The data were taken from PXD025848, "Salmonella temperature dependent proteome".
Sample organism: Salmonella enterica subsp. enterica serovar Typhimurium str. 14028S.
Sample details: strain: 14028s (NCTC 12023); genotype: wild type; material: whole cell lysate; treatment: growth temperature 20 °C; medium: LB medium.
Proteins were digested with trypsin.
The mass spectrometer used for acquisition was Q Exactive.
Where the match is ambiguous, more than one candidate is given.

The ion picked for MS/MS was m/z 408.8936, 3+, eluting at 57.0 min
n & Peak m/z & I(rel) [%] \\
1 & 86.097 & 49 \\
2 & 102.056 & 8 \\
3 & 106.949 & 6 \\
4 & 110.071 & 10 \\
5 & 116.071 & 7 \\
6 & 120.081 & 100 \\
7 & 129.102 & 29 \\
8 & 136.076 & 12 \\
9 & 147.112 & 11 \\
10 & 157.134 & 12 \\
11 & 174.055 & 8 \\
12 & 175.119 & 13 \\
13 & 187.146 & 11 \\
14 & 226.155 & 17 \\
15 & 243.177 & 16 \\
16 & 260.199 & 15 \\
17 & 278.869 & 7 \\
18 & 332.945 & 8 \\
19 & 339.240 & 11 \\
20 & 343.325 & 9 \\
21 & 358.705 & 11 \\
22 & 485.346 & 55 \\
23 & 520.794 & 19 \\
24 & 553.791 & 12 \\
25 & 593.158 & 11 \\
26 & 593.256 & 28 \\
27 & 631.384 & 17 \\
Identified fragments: immonium L/I = 86.097; immonium F = 120.081; y1-H2O = 129.102; immonium Y = 136.076; y1 = 147.112; internal PK = 226.155; y4²⁺ = 243.177; y2 = 260.199; internal PKL = 339.240; y4 = 485.346; b5 = 593.256
Possible peptides:
- KYDDAFPKLK	probable, 90%
PTMs: none
Molecular formula: C58H89N13O16
Mass error: +3.2 ppm
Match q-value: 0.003
Observed mass: 1223.659 Da
Residues whose order the peaks leave open: K1-A5, P7-K8